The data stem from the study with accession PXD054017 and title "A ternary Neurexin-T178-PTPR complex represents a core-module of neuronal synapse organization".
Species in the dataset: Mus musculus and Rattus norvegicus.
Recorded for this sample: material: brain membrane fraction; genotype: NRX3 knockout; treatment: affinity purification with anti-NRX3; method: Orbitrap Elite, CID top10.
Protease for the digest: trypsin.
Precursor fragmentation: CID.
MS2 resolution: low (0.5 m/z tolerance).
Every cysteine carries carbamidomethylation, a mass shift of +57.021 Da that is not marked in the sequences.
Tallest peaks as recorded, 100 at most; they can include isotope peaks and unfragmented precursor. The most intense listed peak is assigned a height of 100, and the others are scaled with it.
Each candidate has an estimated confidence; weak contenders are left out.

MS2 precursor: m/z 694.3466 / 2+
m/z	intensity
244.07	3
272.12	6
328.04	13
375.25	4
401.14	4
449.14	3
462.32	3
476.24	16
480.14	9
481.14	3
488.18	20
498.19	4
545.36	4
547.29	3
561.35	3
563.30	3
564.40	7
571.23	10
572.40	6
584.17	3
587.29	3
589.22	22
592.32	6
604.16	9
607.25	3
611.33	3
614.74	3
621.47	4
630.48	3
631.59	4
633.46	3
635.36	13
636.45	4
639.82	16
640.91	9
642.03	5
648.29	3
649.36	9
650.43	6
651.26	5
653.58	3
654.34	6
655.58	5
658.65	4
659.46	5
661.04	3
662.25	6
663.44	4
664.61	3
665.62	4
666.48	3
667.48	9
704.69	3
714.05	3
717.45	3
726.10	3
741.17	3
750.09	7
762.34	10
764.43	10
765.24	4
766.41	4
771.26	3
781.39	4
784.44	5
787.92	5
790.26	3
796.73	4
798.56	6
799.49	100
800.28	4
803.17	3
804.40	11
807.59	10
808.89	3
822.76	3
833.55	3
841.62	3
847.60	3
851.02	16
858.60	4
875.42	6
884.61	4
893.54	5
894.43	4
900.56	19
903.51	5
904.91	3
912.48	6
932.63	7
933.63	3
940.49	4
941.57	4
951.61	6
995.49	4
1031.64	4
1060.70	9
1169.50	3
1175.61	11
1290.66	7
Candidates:
1) PDDCTPLLTVTR (0.99)
PTMs: only the fixed ones
Elemental formula: C58H98N16O21S
Theoretical neutral mass: 1386.6813 Da
Error: -1.9 ppm
Intensity explained: 36%
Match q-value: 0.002
Precursor neutral mass: 1386.679 Da
Termini: one end was not made by the enzyme
Residues the ladder does not order: P6-L8, V10-R12
Explained peaks:
- 328.04: b(3)
- 375.25: y(3)
- 476.24: y(4)
- 488.18: b(4)
- 571.23: b(5)-H2O
- 589.22: b(5)
- 799.49: y(7)
- 900.56: y(8)
- 912.48: b(8)
- 995.49: b(9)-H2O
- 1060.70: y(9)
- 1175.61: y(10)
- 1290.66: y(11)